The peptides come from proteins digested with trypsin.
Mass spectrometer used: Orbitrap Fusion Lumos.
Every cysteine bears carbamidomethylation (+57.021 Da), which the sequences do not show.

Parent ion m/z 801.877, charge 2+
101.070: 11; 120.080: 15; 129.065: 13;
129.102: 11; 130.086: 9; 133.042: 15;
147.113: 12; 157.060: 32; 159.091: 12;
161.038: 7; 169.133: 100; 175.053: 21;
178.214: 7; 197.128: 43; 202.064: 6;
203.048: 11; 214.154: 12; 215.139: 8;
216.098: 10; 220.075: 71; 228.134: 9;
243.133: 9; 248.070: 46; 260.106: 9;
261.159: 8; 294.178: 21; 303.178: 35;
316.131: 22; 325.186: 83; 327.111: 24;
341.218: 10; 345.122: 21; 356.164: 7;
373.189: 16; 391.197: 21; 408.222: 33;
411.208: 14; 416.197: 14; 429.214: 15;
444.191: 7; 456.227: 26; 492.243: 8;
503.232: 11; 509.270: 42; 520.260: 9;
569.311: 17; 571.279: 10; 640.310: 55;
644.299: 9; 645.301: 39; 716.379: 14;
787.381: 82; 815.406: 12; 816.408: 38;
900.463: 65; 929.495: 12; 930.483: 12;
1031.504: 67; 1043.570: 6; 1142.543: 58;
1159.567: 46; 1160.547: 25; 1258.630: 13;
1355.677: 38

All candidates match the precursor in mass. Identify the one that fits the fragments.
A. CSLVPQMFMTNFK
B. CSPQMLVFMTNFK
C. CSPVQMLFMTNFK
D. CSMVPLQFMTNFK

Best fit: C
Counting the matched b and y ions gives 8 for A, 10 for B, 14 for C and 8 for D.

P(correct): 0.99
Fragment annotation: y1 147.11 | y2 294.18 | y3 408.22 | y4 509.27 | y5 640.31 | y6 787.38 | y7 900.46 | y8 1031.50 | y9 1159.57 | y10 1258.63 | y11 1355.68 | b2 248.07 | b3 345.12 | b4 444.19 | y1-18 129.10 | y1-17 130.09 | y3-17 391.20 | y4-17 492.24 | y9-17 1142.54 | y9-18^2 571.28 | b3-18 327.11 | a1 133.04 | a2 220.08 | a4 416.20 | internal PV-28 169.13 | internal PV 197.13 | internal TN 216.10 | internal VQ 228.13 | internal QM 260.11 | internal LF 261.16 | internal PVQ 325.19 | internal QML 373.19 | internal PVQM 456.23 | internal QMLF 520.26 | internal PVQML 569.31 | internal PVQMLF 716.38 | immonium Q 101.07 | immonium F 120.08